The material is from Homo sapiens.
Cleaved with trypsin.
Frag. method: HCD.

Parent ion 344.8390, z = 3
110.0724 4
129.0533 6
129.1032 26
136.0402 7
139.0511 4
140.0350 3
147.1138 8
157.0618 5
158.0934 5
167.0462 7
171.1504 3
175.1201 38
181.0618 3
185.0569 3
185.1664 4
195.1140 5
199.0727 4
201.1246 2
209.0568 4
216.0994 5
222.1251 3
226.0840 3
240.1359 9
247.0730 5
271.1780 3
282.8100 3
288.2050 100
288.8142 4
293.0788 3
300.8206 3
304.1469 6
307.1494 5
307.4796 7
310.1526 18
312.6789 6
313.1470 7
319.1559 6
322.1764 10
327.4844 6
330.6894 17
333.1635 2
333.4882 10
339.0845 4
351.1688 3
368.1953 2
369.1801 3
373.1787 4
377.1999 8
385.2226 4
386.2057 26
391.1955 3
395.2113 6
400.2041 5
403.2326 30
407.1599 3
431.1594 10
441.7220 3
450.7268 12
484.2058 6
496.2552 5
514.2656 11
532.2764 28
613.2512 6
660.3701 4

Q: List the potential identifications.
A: NEEKEDLR, probability 99%

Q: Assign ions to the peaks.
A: y1 +R = 175.1201, y2 +L = 288.2050, y3 +D = 403.2326, y4 +E = 532.2764, y5 +K = 660.3701, y5++ = 330.6894, y6++ +E = 395.2113, y1-NH3 = 158.0934, y2-NH3 = 271.1780, y3-H2O = 385.2226, y3-NH3 = 386.2057, y4-H2O = 514.2656, y5-NH3++ = 322.1764, y7-H2O++ = 450.7268, b2-H2O = 226.0840, b4-NH3 = 484.2058, b5-NH3 = 613.2512, a2 = 216.0994